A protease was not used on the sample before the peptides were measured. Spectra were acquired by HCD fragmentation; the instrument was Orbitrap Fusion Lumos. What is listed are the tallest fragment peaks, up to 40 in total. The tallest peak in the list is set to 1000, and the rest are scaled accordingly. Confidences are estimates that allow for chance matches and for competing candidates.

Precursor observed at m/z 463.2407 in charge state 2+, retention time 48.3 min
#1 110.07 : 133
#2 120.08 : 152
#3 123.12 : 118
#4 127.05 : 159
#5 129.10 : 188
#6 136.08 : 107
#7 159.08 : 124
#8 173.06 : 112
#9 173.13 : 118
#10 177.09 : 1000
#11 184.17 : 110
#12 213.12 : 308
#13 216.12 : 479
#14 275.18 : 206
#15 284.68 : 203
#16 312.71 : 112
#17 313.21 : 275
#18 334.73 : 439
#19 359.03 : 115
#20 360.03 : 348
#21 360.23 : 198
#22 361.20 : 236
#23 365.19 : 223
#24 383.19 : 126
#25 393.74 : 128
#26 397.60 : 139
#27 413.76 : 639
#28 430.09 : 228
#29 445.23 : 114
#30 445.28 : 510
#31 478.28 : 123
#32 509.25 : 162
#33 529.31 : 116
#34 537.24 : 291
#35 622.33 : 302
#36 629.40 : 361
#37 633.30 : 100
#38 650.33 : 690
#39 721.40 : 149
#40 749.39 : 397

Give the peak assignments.
177.09 (y2 +SA); 173.06 (b2 +GD); 537.24 (b5 +LNH); 650.33 (b6 +L); 749.39 (b7 +V); 159.08 (y2-H2O); 622.33 (y6-H2O); 633.30 (b6-NH3); 509.25 (a5); 721.40 (a7); 365.19 (internal LNH); 478.28 (internal LNHL); 110.07 (imm H)

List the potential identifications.
GDLNHLVSA
Probability: 0.98
Lower-ranked matches: none close

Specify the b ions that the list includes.
b2, b5, b6 and b7.

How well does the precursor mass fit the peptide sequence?
The mass error is +0.4 ppm, as the calculated m/z is 463.2405.

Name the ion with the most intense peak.
The peak at m/z 177.09 comes from y2, that is, the last 2 residues (SA), charge 1+.